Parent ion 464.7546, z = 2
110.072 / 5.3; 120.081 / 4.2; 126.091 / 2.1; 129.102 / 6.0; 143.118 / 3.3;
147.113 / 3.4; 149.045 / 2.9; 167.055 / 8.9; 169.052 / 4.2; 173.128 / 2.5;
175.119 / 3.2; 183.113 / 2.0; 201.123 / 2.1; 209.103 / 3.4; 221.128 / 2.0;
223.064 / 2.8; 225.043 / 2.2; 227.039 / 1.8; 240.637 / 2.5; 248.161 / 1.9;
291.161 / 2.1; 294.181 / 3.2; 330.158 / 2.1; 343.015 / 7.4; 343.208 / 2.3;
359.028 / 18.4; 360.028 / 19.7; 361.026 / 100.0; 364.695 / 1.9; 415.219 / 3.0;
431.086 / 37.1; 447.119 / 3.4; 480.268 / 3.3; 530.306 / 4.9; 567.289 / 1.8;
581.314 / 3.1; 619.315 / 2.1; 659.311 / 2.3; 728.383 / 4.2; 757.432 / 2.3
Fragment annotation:
175.119	y1
343.208	y3
480.268	y4
240.637	y4^2+
581.314	y5
291.161	y5^2+
728.383	y6
364.695	y6^2+
415.219	y7^2+
201.123	b2
183.113	b2-18
173.128	a2
110.072	Imm-H
120.081	Imm-F
Match: VTFTHAPR
Reliability: fairly confident, 90%
Molecular formula: C42H65N13O11 | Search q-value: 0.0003 | Species: Phaffia rhodozyma | Residues whose order the peaks leave open: A6-P7

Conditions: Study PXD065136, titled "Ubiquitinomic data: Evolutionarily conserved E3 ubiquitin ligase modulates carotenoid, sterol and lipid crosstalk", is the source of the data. The sample analysed here came from Phaffia rhodozyma. The proteins had been digested by trypsin. Setup: Q Exactive HF-X, HCD.